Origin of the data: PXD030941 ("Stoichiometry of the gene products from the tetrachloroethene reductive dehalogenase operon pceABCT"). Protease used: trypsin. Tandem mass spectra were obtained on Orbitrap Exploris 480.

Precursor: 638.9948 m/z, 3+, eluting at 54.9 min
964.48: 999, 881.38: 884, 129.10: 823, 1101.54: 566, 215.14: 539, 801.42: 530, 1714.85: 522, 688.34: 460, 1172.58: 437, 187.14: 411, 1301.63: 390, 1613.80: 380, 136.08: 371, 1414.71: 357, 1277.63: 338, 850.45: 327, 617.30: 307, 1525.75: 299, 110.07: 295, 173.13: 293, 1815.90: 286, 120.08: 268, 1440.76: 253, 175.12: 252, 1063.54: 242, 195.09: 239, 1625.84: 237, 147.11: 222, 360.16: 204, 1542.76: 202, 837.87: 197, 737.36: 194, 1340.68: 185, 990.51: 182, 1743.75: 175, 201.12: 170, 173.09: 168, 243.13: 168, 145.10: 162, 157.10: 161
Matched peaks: 110.07 -> imm H | 136.08 -> imm Y | 145.10 -> TA-CO internal | 173.09 -> TA internal | 173.13 -> a2 | 175.12 -> y1 | 201.12 -> b2 | 215.14 -> LE-CO internal | 243.13 -> LE internal | 617.30 -> y6 | 688.34 -> y7 | 801.42 -> y8 | 964.48 -> y9 | 1101.54 -> y10 | 1172.58 -> y11 | 1301.63 -> y12 | 1414.71 -> y13 | 1525.75 -> y14-NH3 | 1542.76 -> y14 | 1613.80 -> y15 | 1625.84 -> b16 | 1714.85 -> y16 | 1815.90 -> y17
Proposed sequence: VTTAQLEAHYLAGGNVDR (almost certain, 99%)
PTMs: none | Elemental formula: C82H131N25O28 | Matched intensity: 61% | Measured neutral mass: 1913.963 Da